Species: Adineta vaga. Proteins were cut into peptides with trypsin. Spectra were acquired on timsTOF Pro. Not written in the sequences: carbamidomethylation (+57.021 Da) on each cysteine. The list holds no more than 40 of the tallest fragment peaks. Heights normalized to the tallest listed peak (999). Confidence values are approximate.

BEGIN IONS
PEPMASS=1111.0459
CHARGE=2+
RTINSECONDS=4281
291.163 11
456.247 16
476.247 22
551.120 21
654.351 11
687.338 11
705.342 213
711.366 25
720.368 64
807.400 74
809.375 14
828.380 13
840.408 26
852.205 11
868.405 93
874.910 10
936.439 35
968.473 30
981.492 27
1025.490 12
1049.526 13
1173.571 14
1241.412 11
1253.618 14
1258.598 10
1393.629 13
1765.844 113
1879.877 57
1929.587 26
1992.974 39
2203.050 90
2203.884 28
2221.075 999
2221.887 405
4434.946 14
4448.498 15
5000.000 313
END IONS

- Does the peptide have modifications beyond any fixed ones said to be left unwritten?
  None.

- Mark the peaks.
  291.163 (y3 +SGK), 476.247 (y5 +GQ), 720.368 (y7 +PF), 807.400 (y8 +S), 936.439 (y9 +E), 1049.526 (y10 +I), 1253.618 (y12 +GF), 1765.844 (y17), 1879.877 (y18 +N), 1992.974 (y19 +L), 456.247 (b4), 654.351 (b6 +PT), 711.366 (b7 +G), 840.408 (b8 +E), 968.473 (b9 +Q), 1025.490 (b10 +G), 874.910 (y17-NH3++), 2221.075 (prec)

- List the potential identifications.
  VELNPTGEQGFIESPFGQSGK
ID confidence: 0.99
Probable co-eluting peptide: CCDDGEDLFEIYPDSSTAK, charge 2, m/z 1111.45; its peaks: 551.120 (b4), 705.342 (y7), 868.405 (y8), 981.492 (y9), 1241.412 (b10)